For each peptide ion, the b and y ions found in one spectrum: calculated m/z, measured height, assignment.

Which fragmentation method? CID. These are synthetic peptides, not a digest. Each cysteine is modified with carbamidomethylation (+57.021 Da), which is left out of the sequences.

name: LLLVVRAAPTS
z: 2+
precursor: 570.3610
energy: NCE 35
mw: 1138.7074
| m/z | Relative intensity | annotation |
| ----- | ----- | ----- |
| 227.175 | 5 | b2 |
| 304.150 | 50 | y3 |
| 340.259 | 5 | b3 |
| 375.187 | 4 | y4 |
| 418.789 | 1 | b8++ |
| 439.328 | 7 | b4 |
| 446.225 | 3 | y5 |
| 457.277 | 4 | y9++ |
| 467.316 | 3 | b9++ |
| 513.819 | 4 | y10++ |
| 517.840 | 6 | b10++ |
| 538.396 | 7 | b5 |
| 602.326 | 4 | y6 |
| 694.497 | 5 | b6 |
| 701.394 | 11 | y7 |
| 765.535 | 6 | b7 |
| 800.462 | 7 | y8 |
| 836.572 | 100 | b8 |
| 913.547 | 12 | y9 |

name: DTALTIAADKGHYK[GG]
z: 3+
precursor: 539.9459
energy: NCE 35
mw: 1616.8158
| m/z | Relative intensity | annotation |
| ----- | ----- | ----- |
| 217.082 | 6 | b2 |
| 288.119 | 3 | b3 |
| 373.701 | 2 | y5++ |
| 401.203 | 3 | b4 |
| 424.219 | 1 | y2 |
| 466.733 | 2 | y7++ |
| 502.251 | 12 | b5 |
| 558.793 | 7 | y9++ |
| 609.317 | 28 | y10++ |
| 665.859 | 49 | y11++ |
| 701.378 | 100 | y12++ |
| 751.902 | 4 | y13++ |
| 757.409 | 2 | b8 |

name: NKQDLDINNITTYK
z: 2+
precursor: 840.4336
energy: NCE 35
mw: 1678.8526
| m/z | Relative intensity | annotation |
| ----- | ----- | ----- |
| 243.145 | 6 | b2 |
| 310.176 | 11 | y2 |
| 371.204 | 14 | b3 |
| 411.224 | 17 | y3 |
| 471.238 | 2 | b8++ |
| 486.231 | 26 | b4 |
| 512.271 | 47 | y4 |
| 584.801 | 3 | b10++ |
| 599.315 | 21 | b5 |
| 625.356 | 11 | y5 |
| 635.325 | 2 | b11++ |
| 655.335 | 2 | y11++ |
| 685.849 | 1 | b12++ |
| 714.342 | 44 | b6 |
| 719.365 | 2 | y12++ |
| 739.398 | 17 | y6 |
| 767.381 | 5 | b13++ |
| 783.412 | 34 | y13++ |
| 827.426 | 28 | b7 |
| 853.441 | 60 | y7 |
| 941.469 | 10 | b8 |
| 966.525 | 98 | y8 |
| 1055.512 | 8 | b9 |
| 1081.552 | 100 | y9 |
| 1168.596 | 38 | b10 |
| 1194.636 | 70 | y10 |
| 1269.643 | 15 | b11 |
| 1309.663 | 81 | y11 |
| 1370.691 | 13 | b12 |
| 1437.722 | 79 | y12 |
| 1533.754 | 11 | b13 |

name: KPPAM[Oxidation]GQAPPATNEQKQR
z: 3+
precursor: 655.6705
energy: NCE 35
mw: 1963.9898
| m/z | Relative intensity | annotation |
| ----- | ----- | ----- |
| 226.155 | 8 | b2 |
| 303.178 | 8 | y2 |
| 323.208 | 3 | b3 |
| 394.245 | 3 | b4 |
| 399.202 | 3 | b8++ |
| 401.712 | 5 | y6++ |
| 431.272 | 8 | y3 |
| 447.729 | 10 | b9++ |
| 452.236 | 12 | y7++ |
| 496.255 | 3 | b10++ |
| 531.774 | 3 | b11++ |
| 536.281 | 10 | y9++ |
| 541.280 | 5 | b5 |
| 559.331 | 18 | y4 |
| 582.298 | 5 | b12++ |
| 584.807 | 100 | y10++ |
| 598.302 | 8 | b6 |
| 620.326 | 18 | y11++ |
| 639.319 | 8 | b13++ |
| 688.374 | 10 | y5 |
| 703.840 | 5 | b14++ |
| 712.866 | 8 | y13++ |
| 726.360 | 8 | b7 |
| 786.383 | 5 | y14++ |
| 797.397 | 68 | b8 |
| 802.417 | 18 | y6 |
| 821.902 | 10 | y15++ |
| 831.917 | 5 | b16++ |
| 870.428 | 97 | y16++ |
| 895.946 | 5 | b17++ |
| 903.464 | 20 | y7 |
| 918.955 | 28 | y17++ |
| 974.501 | 10 | y8 |
| 1062.540 | 5 | b11 |
| 1071.554 | 33 | y9 |
| 1168.607 | 12 | y10 |

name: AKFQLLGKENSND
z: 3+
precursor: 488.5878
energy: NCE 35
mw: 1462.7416
| m/z | Relative intensity | annotation |
| ----- | ----- | ----- |
| 200.139 | 4 | b2 |
| 248.088 | 4 | y2 |
| 294.679 | 15 | b5++ |
| 335.120 | 3 | y3 |
| 347.208 | 2 | b3 |
| 351.221 | 97 | b6++ |
| 353.654 | 2 | y6++ |
| 379.732 | 5 | b7++ |
| 382.164 | 7 | y7++ |
| 438.707 | 17 | y8++ |
| 443.779 | 43 | b8++ |
| 449.163 | 7 | y4 |
| 475.266 | 11 | b4 |
| 508.300 | 7 | b9++ |
| 559.278 | 2 | y10++ |
| 565.322 | 18 | b10++ |
| 578.205 | 3 | y5 |
| 588.350 | 36 | b5 |
| 608.838 | 35 | b11++ |
| 632.812 | 32 | y11++ |
| 665.859 | 100 | b12++ |
| 696.859 | 2 | y12++ |
| 701.434 | 11 | b6 |
| 706.300 | 2 | y6 |
| 758.456 | 2 | b7 |
| 763.322 | 22 | y7 |
| 876.406 | 2 | y8 |
| 886.551 | 2 | b8 |

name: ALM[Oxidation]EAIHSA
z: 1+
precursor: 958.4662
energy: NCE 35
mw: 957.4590
| m/z | Relative intensity | annotation |
| ----- | ----- | ----- |
| 314.146 | 18 | y3 |
| 427.230 | 9 | y4 |
| 461.206 | 3 | b4 |
| 498.267 | 5 | y5 |
| 532.244 | 32 | b5 |
| 627.310 | 10 | y6 |
| 645.328 | 32 | b6 |
| 774.345 | 8 | y7 |
| 782.387 | 85 | b7 |
| 869.419 | 100 | b8 |
| 887.429 | 2 | y8 |